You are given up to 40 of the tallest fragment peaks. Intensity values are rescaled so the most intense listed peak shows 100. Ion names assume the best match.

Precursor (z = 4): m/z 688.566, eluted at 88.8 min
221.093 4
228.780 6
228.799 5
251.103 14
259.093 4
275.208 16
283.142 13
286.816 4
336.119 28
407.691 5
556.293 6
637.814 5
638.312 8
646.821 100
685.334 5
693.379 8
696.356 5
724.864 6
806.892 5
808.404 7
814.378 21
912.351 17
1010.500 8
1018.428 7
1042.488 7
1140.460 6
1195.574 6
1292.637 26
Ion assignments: {"y2": 275.208, "y6": 693.379, "y7": 808.404, "y9": 1010.500, "y11": 1195.574, "y12": 1292.637, "y12^2": 646.821, "y13^2": 696.356, "y14^2": 724.864, "b7": 912.351, "b9": 1140.460, "y12-H2O^2": 637.814, "y12-NH3^2": 638.312, "b5-H3PO4": 556.293, "b6-H3PO4": 685.334, "b7-H3PO4": 814.378, "b7-H3PO4^2": 407.691, "b9-H3PO4": 1042.488, "YG internal": 221.093, "EE internal": 259.093, "PGQ internal": 283.142, "DYG internal": 336.119}
Peptide candidates:
1) KQMS[Phospho]VEELDYGVPGQTTDTTTDKK (0.99)
Mods: phosphorylation on S4 | Formula: C112H184N29O47PS | Bond coverage: 10 of 23 | Protein match: Nucleolar protein 16 (CELE_F49E2.5, A0A4V0IKJ7) | Protein's organism: Caenorhabditis elegans

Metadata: The sample was prepared from Caenorhabditis elegans. Conditions of this sample: material: whole animals, neuronal proteins labelled by TurboID; genotype: pan-neuronal pkc-1(A160E) gain of function; pan-neuronal TurboID; time: young adult; extract: streptavidin-enriched proteins, phosphopeptides. Digestion was done with trypsin. Fragmentation was carried out by HCD, with Q Exactive HF as the instrument.